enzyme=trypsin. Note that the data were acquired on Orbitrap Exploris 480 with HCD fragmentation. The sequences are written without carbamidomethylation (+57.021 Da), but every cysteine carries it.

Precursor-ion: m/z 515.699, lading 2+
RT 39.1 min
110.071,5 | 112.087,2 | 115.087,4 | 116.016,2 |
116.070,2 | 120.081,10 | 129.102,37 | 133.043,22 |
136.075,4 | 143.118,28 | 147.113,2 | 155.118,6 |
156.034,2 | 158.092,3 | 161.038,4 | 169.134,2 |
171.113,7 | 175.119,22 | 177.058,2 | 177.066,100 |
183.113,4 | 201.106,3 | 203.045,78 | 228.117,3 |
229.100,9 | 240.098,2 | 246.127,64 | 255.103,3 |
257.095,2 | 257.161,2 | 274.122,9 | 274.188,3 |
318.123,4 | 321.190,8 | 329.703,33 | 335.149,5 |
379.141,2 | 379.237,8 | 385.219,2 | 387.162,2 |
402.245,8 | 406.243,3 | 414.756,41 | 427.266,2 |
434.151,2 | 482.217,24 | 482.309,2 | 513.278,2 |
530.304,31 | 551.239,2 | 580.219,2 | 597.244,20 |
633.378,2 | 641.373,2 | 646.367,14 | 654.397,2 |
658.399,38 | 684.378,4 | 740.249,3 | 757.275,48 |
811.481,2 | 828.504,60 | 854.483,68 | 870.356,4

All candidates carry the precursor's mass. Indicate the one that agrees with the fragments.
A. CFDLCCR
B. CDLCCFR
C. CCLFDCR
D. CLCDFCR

Candidate D, CLCDFCR.

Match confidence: high
Marked peaks: Imm-R-NH3 at 112.09, Imm-F at 120.08, a1 at 133.04, y1-NH3 at 158.09, y1 at 175.12, a2 at 246.13, b2 at 274.12, y2-NH3 at 318.12, y2 at 335.15, y5++ at 379.14, b3 at 434.15, y3 at 482.22, y4-NH3 at 580.22, y4 at 597.24, y5-NH3 at 740.25, y5 at 757.28, y6 at 870.36